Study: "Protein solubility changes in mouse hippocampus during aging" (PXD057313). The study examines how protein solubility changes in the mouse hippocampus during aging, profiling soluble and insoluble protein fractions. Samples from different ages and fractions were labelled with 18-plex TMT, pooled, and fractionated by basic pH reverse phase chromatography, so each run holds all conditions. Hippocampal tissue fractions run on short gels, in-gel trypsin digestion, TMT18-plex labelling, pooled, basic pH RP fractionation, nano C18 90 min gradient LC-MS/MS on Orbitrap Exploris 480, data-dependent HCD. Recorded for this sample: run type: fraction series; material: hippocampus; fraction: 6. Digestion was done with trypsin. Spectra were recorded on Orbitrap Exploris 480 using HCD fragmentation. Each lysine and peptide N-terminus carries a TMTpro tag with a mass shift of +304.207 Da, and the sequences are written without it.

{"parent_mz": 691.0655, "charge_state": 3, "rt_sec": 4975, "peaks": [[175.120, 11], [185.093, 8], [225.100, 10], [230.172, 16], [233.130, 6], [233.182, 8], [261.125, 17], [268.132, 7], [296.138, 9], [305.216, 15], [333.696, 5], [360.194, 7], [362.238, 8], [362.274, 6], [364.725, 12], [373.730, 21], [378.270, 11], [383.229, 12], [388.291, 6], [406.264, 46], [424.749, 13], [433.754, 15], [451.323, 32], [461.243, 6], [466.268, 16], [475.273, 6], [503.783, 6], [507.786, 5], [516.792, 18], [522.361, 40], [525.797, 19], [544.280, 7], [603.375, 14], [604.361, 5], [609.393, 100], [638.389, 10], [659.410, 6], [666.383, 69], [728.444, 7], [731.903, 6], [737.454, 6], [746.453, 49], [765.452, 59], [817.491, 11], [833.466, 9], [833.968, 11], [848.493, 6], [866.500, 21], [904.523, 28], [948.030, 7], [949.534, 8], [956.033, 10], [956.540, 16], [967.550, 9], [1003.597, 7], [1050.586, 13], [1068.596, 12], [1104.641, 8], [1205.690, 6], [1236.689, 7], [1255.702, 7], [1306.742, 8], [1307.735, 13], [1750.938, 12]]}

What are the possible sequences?
TPYVTTTVSAHSAK - 0.99

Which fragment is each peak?
609.39 y3
666.38 b3
765.45 b4
746.45 y4
406.26 b1
522.36 y2
451.32 y1
904.52 y6
866.50 b5
373.73 y4^2
261.13 PY internal
305.22 tag ion
1307.74 b10-18
1050.59 b7-18
1068.60 b7
364.73 y4-18^2
378.27 a1
817.49 y5
833.97 y13^2 13C
225.10 HS internal
638.39 a3
296.14 SAH internal
833.47 y13^2
967.55 b6
949.53 b6-18
1306.74 y10
1104.64 y8
728.44 y4-18
1003.60 y7
360.19 PYV internal
1236.69 b9-18
848.49 b5-18
737.45 a4
1205.69 y9
233.13 PY-28 internal
461.24 PYVT internal
731.90 b11^2

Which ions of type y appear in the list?
y1, y2, y3, y4, y5, y6, y7, y8, y9, y10 and y13.